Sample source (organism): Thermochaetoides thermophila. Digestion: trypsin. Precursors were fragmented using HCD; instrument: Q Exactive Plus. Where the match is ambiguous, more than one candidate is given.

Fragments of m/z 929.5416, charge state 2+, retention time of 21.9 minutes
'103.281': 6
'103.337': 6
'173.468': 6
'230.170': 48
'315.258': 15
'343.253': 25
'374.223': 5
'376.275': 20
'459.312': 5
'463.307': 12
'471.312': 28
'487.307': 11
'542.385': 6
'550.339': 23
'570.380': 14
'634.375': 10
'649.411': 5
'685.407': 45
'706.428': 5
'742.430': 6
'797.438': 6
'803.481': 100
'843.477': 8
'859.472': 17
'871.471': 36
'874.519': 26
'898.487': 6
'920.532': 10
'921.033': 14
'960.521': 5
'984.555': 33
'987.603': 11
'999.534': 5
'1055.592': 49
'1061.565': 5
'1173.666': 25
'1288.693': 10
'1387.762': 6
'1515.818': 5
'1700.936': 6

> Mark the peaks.
- whole tag, 230.17
- a1+, 315.26
- b1+, 343.25
- y1+, 376.28
- y2+, 463.31
- b2+, 471.31
- a3+, 542.39
- y3+, 550.34
- b3+, 570.38
- y4+, 649.41
- b4+, 685.41
- y5+, 706.43
- b5+, 742.43
- y6+, 803.48
- a6+, 843.48
- b6+, 871.47
- y7+, 874.52
- precursor-H2O++, 920.53
- precursor-H2O++ isotope, 921.03
- b7+, 984.56
- y8+, 987.60
- b8+, 1055.59
- y10+, 1173.67
- y11+, 1288.69
- y12+, 1387.76
- y13+, 1515.82

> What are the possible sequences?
{"(tmt)-IQVDGELAPGVSSK(tmt)": "very likely, 90%"}
Probably mixed in: (tmt)-SGIFYTTPEQEK(tmt), 2+, precursor 929.50. Ions: b2+ 374.22, b3+ 487.31, b4+ 634.38, b5+ 797.44, y5+ 859.47, b6+ 898.49, y6+ 960.52, b7+ 999.53, y7+ 1061.57